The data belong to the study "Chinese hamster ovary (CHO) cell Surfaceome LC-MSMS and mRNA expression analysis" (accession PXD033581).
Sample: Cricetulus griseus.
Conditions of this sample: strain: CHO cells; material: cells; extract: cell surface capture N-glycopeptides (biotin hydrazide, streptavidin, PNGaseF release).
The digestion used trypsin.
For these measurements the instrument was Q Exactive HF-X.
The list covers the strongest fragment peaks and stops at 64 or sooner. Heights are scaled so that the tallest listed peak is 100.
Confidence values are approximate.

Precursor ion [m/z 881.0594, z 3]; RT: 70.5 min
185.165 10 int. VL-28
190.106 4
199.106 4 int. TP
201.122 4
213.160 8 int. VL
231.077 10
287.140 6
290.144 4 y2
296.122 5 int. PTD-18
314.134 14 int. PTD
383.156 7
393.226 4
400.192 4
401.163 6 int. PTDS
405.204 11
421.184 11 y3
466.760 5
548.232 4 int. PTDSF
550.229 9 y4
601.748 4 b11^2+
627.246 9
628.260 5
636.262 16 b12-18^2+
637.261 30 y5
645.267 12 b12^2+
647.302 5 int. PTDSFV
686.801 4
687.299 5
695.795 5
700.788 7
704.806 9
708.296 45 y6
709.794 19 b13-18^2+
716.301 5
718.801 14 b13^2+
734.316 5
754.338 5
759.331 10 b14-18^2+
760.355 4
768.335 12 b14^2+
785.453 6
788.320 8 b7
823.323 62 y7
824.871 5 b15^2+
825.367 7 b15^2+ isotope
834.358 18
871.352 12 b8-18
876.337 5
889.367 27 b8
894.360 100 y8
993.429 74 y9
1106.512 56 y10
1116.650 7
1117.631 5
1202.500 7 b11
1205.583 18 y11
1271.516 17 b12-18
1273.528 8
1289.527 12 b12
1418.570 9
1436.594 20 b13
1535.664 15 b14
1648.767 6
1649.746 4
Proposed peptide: YVHDGSETPTDSFVLVAN(deam)ASEMDR
Chance of being right: 99%
Other possibilities: none
Modified residues: deamidation on N18 | Matched intensity: 79% | Backbone bonds with an ion: 14 of 23 | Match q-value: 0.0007 | Observed mass: 2640.156 Da | Stretches of unproven order: Y1-E7, P9-D11, D23-R24